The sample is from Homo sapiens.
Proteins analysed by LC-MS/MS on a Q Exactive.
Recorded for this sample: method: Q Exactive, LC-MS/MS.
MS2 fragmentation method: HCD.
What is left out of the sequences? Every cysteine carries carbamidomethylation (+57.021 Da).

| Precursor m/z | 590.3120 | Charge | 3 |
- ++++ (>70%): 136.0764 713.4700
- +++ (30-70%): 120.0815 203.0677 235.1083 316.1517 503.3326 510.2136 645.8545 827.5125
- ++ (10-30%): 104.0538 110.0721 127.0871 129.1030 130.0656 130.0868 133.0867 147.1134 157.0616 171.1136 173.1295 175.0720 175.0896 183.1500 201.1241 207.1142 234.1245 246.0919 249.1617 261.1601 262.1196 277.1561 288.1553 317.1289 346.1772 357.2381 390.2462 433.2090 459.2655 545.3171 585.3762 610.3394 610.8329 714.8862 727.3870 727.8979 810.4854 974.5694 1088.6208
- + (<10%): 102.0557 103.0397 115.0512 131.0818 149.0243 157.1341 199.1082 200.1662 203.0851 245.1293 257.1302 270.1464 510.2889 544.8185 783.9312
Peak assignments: 104.0538: immonium M, 120.0815: immonium F, 129.1030: y1-H2O+, 130.0868: y1-NH3+, 136.0764: immonium Y, 147.1134: y1+, 173.1295: int IS-CO, 175.0720: a2+, 175.0896: int AM-CO, 201.1241: int IS, 203.0677: b2+, 203.0851: int AM, 207.1142: int YA-CO, 234.1245: int NF-CO, 235.1083: int YA, 246.0919: int MN, 249.1617: int LY-CO, 262.1196: int NF, 277.1561: int LY, 288.1553: a3+, 316.1517: b3+, 317.1289: int AMN, 357.2381: y6++, 390.2462: y3+, 503.3326: y4+, 544.8185: y9++, 610.3394: y10++, 645.8545: y11++, 713.4700: y6+, 727.3870: y12++, 783.9312: y13++, 810.4854: y7-NH3+, 827.5125: y7+, 1088.6208: y9+
Sequence: SDLYAMNFNPIISRK (very strong, 99%)
Modified residues: none | Precursor mass error: +9.2 ppm | Explained intensity: 70% | Protein match: NAD(P)H dehydrogenase [quinone] 1 (NQO1, P15559) | Position in protein: 40-54 | Taxon: Homo sapiens | Residues the ladder does not order: S1-D2, N7-F8, P10-I11, S13-R14